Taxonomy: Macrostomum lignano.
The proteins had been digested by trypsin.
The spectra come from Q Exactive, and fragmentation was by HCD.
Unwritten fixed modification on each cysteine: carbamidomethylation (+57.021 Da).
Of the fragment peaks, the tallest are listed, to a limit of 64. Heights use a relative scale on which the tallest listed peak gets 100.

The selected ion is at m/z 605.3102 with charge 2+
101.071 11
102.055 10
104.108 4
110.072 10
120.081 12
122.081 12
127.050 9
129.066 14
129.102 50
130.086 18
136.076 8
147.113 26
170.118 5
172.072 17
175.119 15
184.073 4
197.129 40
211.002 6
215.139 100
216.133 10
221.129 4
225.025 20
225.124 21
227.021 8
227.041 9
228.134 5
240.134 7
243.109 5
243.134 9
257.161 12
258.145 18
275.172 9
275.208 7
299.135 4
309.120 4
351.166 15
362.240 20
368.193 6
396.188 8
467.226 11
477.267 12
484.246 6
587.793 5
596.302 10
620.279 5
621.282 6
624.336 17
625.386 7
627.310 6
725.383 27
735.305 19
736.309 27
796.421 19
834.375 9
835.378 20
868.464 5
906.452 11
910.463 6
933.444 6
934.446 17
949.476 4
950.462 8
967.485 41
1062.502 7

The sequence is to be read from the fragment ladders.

With m/z 605.3102 and charge 2+, the precursor has a neutral mass of 1208.606 Da.

y-ion series, C-terminus onward, starting at 19.018 (water plus a proton):
y1 147.113: +128.095 = K
y2 275.208: +128.095 = K
y3 362.240: +87.032 = S
y4 477.267: +115.027 = D
y5 624.336: +147.069 = F
y6 725.383: +101.047 = T
y7 796.421: +71.038 = A
y8 910.463: +114.042 = N
y9 967.485: +57.022 = G
Last y -> MH+ (whole peptide): 242.13 = a gap consistent with E + L/I, or K + N

What the steps support is {242.13}GNATFDSKK; they leave the rest open.

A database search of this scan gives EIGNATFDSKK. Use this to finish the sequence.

242.13 = EI (calculated 242.127)
Peptide mass: 1208.604 Da (calculated).

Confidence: 0.99
Assignments: 102.055 = a1; 120.081 = immonium F; 129.102 = y1-H2O; 130.086 = y1-NH3; 147.113 = y1; 172.072 = GN internal; 215.139 = a2; 216.133 = SK internal; 225.124 = b2-H2O; 243.109 = GNA internal; 243.134 = b2; 275.208 = y2; 362.240 = y3; 396.188 = b4-H2O; 467.226 = b5-H2O; 477.267 = y4; 484.246 = y9 2+; 596.302 = prec-H2O 2+; 624.336 = y5; 725.383 = y6; 796.421 = y7; 910.463 = y8; 949.476 = y9-H2O; 950.462 = y9-NH3; 967.485 = y9